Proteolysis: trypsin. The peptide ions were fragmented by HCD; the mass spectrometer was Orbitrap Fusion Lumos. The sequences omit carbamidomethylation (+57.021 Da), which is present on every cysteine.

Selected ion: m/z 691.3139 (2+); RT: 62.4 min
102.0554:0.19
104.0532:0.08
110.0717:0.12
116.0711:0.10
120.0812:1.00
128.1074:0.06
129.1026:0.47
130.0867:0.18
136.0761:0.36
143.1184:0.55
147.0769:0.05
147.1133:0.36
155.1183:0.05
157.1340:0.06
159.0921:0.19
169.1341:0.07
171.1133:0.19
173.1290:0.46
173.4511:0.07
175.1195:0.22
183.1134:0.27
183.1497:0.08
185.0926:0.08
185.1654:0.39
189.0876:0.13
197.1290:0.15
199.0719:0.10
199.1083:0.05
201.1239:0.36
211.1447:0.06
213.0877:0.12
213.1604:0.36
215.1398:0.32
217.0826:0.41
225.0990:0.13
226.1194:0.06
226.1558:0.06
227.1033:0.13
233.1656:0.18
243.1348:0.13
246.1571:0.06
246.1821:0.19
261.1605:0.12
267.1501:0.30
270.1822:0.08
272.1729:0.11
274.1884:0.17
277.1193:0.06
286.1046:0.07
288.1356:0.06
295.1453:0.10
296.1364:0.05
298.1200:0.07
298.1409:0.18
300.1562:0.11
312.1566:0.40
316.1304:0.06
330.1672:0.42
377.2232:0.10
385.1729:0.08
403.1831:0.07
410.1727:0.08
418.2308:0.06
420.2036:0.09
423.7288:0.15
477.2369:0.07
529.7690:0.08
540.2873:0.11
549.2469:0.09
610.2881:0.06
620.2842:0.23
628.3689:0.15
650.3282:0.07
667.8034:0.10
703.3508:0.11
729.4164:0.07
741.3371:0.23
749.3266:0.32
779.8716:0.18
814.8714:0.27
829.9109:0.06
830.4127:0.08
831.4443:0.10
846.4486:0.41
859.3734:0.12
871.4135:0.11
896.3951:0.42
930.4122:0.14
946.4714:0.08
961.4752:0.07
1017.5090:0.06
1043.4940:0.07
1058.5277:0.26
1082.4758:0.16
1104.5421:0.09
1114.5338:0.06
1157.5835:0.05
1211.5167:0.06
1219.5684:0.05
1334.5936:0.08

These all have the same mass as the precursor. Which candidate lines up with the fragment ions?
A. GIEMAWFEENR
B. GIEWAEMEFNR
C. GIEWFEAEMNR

GIEWFEAEMNR, listed as C.

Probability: 99%
Fragment ions: 102.0554 -> immonium E; 104.0532 -> immonium M; 120.0812 -> immonium F; 143.1184 -> a2; 159.0921 -> immonium W; 171.1133 -> b2; 175.1195 -> y1; 300.1562 -> b3; 420.2036 -> y3; 549.2469 -> y4; 620.2842 -> y5; 749.3266 -> y6; 896.3951 -> y7; 1082.4758 -> y8; 1211.5167 -> y9
Further peaks fit a co-eluting peptide: ISEIFFDDSADKYYMVK (3+, m/z 691.00): 147.1133 -> y1; 201.1239 -> b2; 246.1821 -> y2; 330.1672 -> b3; 377.2232 -> y3; 540.2873 -> y4; 703.3508 -> y5; 831.4443 -> y6; 946.4714 -> y7; 1017.5090 -> y8; 1104.5421 -> y9; 1219.5684 -> y10; 1334.5936 -> y11